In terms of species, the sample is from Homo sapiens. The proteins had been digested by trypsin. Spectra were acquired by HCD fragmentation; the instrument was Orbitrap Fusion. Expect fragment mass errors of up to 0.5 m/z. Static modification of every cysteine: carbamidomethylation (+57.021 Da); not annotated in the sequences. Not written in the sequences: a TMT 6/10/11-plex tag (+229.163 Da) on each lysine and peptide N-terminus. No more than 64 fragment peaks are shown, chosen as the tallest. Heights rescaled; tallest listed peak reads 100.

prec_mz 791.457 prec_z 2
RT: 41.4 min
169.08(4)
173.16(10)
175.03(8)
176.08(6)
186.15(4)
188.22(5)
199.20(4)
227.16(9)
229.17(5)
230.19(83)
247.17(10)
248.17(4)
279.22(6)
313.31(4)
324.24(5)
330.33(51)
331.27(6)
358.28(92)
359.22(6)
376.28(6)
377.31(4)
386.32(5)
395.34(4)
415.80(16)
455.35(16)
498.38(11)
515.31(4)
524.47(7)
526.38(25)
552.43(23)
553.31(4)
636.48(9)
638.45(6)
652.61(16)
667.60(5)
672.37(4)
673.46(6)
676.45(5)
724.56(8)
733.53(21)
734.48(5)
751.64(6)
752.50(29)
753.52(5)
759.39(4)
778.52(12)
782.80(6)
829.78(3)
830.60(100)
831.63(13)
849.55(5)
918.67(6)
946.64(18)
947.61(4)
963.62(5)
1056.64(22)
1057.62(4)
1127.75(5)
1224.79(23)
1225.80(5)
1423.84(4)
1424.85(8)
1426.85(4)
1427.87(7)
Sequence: QPAPEPPKPY [99%]
Share of listed intensity explained: 62%; Bond coverage: 7 of 9; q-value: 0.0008; Protein match: Serine/arginine repetitive matrix protein 2 (SRRM2, Q9UQ35); Position in protein: 162-171; Species: Homo sapiens; Order not shown by the fragments: P4-E5, P9-Y10
Peaks accounted for:
169.08(4) (unassigned)
173.16(10) (unassigned)
175.03(8) (unassigned)
176.08(6) (unassigned)
186.15(4) (unassigned)
188.22(5) (unassigned)
199.20(4) (unassigned)
227.16(9) (unassigned)
229.17(5) (unassigned)
230.19(83) (unassigned)
247.17(10) (unassigned)
248.17(4) (unassigned)
279.22(6) (y2)
313.31(4) (unassigned)
324.24(5) (unassigned)
330.33(51) (a1)
331.27(6) (unassigned)
358.28(92) (b1)
359.22(6) (b1 iso1)
376.28(6) (unassigned)
377.31(4) (unassigned)
386.32(5) (unassigned)
395.34(4) (unassigned)
415.80(16) (y5(2+))
455.35(16) (b2)
498.38(11) (a3)
515.31(4) (unassigned)
524.47(7) (unassigned)
526.38(25) (b3)
552.43(23) (unassigned)
553.31(4) (unassigned)
636.48(9) (y3)
638.45(6) (unassigned)
652.61(16) (b8(2+))
667.60(5) (unassigned)
672.37(4) (unassigned)
673.46(6) (unassigned)
676.45(5) (unassigned)
724.56(8) (a5)
733.53(21) (y4)
734.48(5) (unassigned)
751.64(6) (unassigned)
752.50(29) (b5)
753.52(5) (b5 iso1)
759.39(4) (unassigned)
778.52(12) (unassigned)
782.80(6) (unassigned)
829.78(3) (unassigned)
830.60(100) (y5)
831.63(13) (y5 iso1)
849.55(5) (b6)
918.67(6) (a7)
946.64(18) (b7)
947.61(4) (b7 iso1)
963.62(5) (unassigned)
1056.64(22) (y7)
1057.62(4) (y7 iso1)
1127.75(5) (y8)
1224.79(23) (y9)
1225.80(5) (y9 iso1)
1423.84(4) (unassigned)
1424.85(8) (unassigned)
1426.85(4) (unassigned)
1427.87(7) (unassigned)